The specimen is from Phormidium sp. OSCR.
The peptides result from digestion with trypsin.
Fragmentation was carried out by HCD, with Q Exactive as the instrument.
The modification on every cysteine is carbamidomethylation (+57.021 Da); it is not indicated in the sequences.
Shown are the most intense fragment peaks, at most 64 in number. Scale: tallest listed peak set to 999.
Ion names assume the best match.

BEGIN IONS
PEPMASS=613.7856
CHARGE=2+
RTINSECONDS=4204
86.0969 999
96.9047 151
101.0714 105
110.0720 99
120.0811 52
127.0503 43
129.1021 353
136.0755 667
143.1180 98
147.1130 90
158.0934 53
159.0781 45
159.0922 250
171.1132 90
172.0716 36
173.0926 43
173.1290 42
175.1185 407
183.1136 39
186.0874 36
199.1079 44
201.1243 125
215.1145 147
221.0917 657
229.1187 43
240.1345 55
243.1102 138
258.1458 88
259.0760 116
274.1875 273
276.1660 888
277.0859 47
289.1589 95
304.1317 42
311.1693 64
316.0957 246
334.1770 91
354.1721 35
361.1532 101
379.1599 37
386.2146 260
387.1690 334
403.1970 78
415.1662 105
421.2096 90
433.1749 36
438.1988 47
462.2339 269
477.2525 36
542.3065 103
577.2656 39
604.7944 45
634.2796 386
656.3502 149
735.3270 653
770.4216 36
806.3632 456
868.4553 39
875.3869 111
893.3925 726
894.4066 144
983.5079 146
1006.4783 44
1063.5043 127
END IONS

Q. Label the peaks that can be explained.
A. 175.1185 is y1; 276.1660 is y2; 462.2339 is y4; 577.2656 is y5; 634.2796 is y6; 735.3270 is y7; 806.3632 is y8; 893.3925 is y9; 1006.4783 is y10; 1063.5043 is y11; 221.0917 is b2; 334.1770 is b3; 421.2096 is b4; 158.0934 is y1-NH3; 875.3869 is y9-H2O; 438.1988 is y9-H2O^2+; 403.1970 is b4-H2O; 143.1180 is int. GL-CO; 159.0781 is int. SA; 171.1132 is int. GL; 173.0926 is int. AT; 173.1290 is int. LS-CO; 183.1136 is int. LS-H2O; 201.1243 is int. LS; 240.1345 is int. GLS-H2O; 258.1458 is int. GLS; 86.0969 is immonium L/I; 136.0755 is immonium Y

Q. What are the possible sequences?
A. YGLSATGDADTR (secure, 99%)

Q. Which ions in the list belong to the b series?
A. b2, b3 and b4.